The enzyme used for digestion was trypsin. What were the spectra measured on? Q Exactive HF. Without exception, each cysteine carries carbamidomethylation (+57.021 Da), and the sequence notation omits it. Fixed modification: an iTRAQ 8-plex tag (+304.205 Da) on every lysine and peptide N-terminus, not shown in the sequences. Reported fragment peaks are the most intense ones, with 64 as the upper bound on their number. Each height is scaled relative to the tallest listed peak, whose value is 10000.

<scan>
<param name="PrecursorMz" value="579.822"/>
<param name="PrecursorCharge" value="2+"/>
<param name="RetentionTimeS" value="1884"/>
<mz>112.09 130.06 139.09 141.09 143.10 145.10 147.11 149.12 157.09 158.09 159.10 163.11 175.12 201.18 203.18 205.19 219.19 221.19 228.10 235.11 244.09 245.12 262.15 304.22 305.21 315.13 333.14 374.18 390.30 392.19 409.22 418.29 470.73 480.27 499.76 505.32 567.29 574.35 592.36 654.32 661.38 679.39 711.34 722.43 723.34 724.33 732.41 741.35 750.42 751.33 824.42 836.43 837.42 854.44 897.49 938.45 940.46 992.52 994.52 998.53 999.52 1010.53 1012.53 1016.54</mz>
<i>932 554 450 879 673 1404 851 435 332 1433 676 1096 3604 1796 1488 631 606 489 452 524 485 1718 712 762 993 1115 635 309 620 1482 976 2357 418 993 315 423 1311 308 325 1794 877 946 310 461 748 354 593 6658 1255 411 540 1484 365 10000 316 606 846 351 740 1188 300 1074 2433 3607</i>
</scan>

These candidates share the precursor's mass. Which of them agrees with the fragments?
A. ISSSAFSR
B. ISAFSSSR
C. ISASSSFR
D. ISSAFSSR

ISSSAFSR (A). Count of matched b and y ions: 13 for A, 7 for B, 7 for C and 9 for D.

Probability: 0.99
Assigned peaks:
175.12,y1
262.15,y2
409.22,y3
480.27,y4
567.29,y5
654.32,y6
741.35,y7
418.29,b1
505.32,b2
592.36,b3
679.39,b4
750.42,b5
897.49,b6
158.09,y1-NH3
245.12,y2-NH3
392.19,y3-NH3
723.34,y7-H2O
724.33,y7-NH3
574.35,b3-H2O
661.38,b4-H2O
732.41,b5-H2O
390.30,a1
722.43,a5
235.11,int FS
333.14,int SSSA
112.09,imm(R-NH3)